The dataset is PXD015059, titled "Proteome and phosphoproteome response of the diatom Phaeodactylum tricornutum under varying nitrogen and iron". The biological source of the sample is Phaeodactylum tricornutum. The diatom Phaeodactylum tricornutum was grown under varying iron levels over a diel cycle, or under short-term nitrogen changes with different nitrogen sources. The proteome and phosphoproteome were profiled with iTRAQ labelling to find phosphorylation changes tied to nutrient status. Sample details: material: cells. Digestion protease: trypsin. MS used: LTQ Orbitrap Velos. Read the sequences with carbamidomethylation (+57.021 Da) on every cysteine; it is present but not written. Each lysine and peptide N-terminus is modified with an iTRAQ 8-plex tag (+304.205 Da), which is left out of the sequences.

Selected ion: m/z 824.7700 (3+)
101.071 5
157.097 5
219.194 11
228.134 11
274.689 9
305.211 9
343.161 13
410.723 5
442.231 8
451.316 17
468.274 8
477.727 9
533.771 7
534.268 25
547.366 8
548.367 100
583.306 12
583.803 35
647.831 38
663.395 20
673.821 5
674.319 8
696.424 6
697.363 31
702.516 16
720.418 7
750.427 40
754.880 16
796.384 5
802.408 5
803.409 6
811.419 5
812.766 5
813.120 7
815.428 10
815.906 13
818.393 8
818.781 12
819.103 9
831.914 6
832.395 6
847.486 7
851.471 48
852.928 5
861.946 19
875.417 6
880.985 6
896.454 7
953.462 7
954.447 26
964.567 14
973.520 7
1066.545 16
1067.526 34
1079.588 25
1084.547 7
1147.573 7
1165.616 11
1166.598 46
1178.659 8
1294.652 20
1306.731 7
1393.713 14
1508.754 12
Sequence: YN[Deamidated]QDQIVQVDLTSDPK
Conf.: 0.80
Also possible: YNQDQ[Deamidated]IVQVDLTSDPK (confidence 0.10); YNQ[Deamidated]DQIVQVDLTSDPK (confidence 0.10)
The fragments leave the site open.
Protein match: Transmembrane 9 superfamily member (PTTT1_LOCUS46483, A0A8J9X954)
Protein positions: 13-28
Taxon: Phaeodactylum tricornutum
Neutral mass: 2471.288 Da
Peak annotations (top candidate): 101.071 is imm Q | 228.134 is int VQ | 274.689 is y2++ | 305.211 is intact tag | 343.161 is int QVD | 442.231 is int VQVD | 451.316 is y1 | 468.274 is b1 | 548.367 is y2 | 583.306 is b2 | 663.395 is y3 | 750.427 is y4 | 818.781 is parent-H2O+++ | 819.103 is parent-NH3+++ | 851.471 is y5 | 954.447 is b5 | 964.567 is y6 | 1067.526 is b6 | 1079.588 is y7 | 1166.598 is b7 | 1178.659 is y8 | 1294.652 is b8 | 1306.731 is y9 | 1393.713 is b9 | 1508.754 is b10